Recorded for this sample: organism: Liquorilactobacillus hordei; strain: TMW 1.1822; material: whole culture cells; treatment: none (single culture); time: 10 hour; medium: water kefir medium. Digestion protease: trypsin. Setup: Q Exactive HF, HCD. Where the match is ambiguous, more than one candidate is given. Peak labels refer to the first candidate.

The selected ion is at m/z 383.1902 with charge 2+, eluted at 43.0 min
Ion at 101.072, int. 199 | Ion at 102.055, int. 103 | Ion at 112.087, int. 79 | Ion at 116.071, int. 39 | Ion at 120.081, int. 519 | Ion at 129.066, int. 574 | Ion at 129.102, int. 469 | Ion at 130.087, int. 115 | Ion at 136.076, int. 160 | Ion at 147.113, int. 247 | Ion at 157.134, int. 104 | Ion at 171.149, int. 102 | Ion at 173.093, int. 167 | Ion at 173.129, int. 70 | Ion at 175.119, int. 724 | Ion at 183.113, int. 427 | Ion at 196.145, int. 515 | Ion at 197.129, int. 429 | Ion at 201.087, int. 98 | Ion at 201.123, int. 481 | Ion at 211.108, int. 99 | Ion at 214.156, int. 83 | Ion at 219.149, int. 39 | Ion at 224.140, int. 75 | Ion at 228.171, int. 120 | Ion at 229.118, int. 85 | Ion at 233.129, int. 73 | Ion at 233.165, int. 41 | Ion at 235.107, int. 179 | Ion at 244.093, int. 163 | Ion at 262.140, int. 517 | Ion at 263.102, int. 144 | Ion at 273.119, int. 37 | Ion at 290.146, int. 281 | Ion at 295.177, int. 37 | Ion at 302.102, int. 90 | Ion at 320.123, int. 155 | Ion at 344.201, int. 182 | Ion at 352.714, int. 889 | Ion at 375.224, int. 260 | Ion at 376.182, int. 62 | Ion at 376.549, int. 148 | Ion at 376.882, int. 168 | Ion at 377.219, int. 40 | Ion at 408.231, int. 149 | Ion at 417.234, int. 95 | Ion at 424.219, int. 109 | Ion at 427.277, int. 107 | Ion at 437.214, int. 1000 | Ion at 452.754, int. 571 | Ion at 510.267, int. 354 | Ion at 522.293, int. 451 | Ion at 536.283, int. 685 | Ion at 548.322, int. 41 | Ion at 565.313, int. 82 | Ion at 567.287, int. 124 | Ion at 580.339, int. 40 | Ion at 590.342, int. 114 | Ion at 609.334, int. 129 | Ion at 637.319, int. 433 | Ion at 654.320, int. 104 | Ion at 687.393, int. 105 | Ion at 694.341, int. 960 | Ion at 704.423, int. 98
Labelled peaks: 147.11 [y1 +K]; 262.14 [y2 +D]; 375.22 [y3 +L]; 522.29 [y4 +F]; 637.32 [y5 +D]; 694.34 [y6 +G]; 129.07 [b2 +AG]; 244.09 [b3 +D]; 129.10 [y1-H2O]; 130.09 [y1-NH3]; 101.07 [a2]; 320.12 [GDF internal]; 120.08 [immonium F]
Candidates, best first: {"AGDFLDK": "probable, 90%"}
Mods: none | Monoisotopic mass: 764.3705 Da | Explained intensity: 33% | Backbone bonds with an ion: 6 of 6 | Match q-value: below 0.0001 | Protein: Uncharacterized protein (BSQ49_12310, A0A3S6QSQ6) | Species: Liquorilactobacillus hordei | Order taken from the database: none